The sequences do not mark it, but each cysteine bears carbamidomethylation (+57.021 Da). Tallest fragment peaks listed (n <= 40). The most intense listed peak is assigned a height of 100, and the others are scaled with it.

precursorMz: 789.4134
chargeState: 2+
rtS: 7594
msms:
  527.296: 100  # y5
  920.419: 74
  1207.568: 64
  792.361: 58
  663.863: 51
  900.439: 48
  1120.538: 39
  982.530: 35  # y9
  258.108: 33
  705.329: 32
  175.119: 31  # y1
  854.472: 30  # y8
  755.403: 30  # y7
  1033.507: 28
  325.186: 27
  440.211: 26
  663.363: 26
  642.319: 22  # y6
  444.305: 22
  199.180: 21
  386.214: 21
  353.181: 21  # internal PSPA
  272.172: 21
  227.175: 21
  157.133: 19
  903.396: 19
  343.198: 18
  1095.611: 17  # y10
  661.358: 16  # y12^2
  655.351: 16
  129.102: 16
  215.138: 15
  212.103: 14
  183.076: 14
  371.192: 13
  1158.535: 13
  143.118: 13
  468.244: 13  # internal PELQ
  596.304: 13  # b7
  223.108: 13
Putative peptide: GAAGPELQVIDPSPAR
How sure: very likely, 90%
Mods: none
Molecular formula: C68H112N20O23
Error: -5.5 ppm
Matched intensity: 29%
Bonds covered: 8 of 15
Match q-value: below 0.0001
Order taken from the database: G1-G4, P5-E6, P12-A15
Probable second peptide in the scan: EAGLSSIQSGFDNPR [z=2] - b3 258.108, y2 272.172, b4 371.192, y3 386.214, y6 705.329, y7 792.361, y8 920.419, y9 1033.507, y10 1120.538, y11 1207.568

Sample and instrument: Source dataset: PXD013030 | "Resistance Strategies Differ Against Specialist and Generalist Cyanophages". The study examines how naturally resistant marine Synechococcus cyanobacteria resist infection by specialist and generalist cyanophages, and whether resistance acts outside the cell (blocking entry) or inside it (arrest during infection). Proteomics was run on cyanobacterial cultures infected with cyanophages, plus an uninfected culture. Cleaved with trypsin. The measurements used Q Exactive as the mass spectrometer and HCD for fragmentation.